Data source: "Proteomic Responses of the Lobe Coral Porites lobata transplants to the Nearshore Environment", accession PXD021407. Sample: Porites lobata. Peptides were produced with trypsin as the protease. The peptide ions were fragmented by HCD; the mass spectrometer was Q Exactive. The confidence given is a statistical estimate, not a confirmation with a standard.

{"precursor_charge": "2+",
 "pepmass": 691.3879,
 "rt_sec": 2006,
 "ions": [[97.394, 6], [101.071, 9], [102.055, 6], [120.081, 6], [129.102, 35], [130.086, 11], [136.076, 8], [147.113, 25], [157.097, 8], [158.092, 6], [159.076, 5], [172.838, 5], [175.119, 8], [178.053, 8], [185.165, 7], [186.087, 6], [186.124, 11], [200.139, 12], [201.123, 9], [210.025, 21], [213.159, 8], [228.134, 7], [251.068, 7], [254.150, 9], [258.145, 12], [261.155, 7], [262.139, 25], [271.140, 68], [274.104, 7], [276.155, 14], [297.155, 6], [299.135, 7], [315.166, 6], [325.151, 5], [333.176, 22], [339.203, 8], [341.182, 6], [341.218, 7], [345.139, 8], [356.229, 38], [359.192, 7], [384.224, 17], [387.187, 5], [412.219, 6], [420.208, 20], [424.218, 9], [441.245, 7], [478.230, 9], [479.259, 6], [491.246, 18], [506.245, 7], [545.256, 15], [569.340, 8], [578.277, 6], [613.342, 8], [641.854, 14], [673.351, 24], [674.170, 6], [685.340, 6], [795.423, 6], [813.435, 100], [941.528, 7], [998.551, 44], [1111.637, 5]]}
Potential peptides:
1) VGNIGKPPITEEK 0.99
PTMs: none | Precursor error: -0.0 ppm | Explained intensity: 57% | Backbone bonds with an ion: 9 of 12 | Precursor neutral mass: 1380.761 Da | Order not fixed by the main ion series: P7-I9, T10-E11
Labelled peaks:
  102.055 imm. E
  129.102 a2
  130.086 y1-17
  147.113 y1
  157.097 b2
  186.124 internal GK
  200.139 internal NI-28
  228.134 internal NI
  258.145 y2-18
  271.140 b3
  276.155 y2
  356.229 a4
  384.224 b4
  387.187 y3-18
  424.218 b5-17
  441.245 b5
  506.245 y4
  569.340 b6
  613.342 y11^2+
  641.854 y12^2+
  795.423 y7-18
  813.435 y7
  941.528 y8
  998.551 y9
  1111.637 y10